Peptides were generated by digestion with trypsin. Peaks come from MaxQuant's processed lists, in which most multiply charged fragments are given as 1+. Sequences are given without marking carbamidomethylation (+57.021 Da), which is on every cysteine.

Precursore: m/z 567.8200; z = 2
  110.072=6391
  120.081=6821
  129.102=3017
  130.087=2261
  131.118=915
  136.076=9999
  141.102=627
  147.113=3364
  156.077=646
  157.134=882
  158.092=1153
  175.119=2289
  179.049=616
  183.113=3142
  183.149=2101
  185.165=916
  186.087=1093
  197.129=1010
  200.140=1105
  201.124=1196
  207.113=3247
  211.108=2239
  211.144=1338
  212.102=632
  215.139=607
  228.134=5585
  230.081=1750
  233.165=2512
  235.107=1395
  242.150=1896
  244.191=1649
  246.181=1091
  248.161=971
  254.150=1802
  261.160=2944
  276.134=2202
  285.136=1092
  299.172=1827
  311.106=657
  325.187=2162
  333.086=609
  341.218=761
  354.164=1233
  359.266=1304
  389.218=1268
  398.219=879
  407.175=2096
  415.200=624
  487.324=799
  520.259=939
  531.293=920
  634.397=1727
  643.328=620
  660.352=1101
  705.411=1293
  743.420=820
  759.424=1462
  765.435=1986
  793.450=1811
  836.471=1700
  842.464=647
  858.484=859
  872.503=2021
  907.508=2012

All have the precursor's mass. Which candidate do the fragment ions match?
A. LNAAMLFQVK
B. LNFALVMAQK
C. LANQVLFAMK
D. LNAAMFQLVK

D
Count the b and y ions that match: 8 for A, 3 for B, 3 for C and 10 for D.

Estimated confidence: 0.99
Fragment matches: imm. F 120.081; b2 228.134; y1 147.113; y1-H2O 129.102; y1-NH3 130.087; b2-NH3 211.108; internal MFQ 407.175; y8 907.508; y6 765.435; b3 299.172; y5 634.397; y7 836.471; y3 359.266; internal FQL 389.218; a2 200.140; y2 246.181; internal MFQL 520.259; y4 487.324; internal QLV 341.218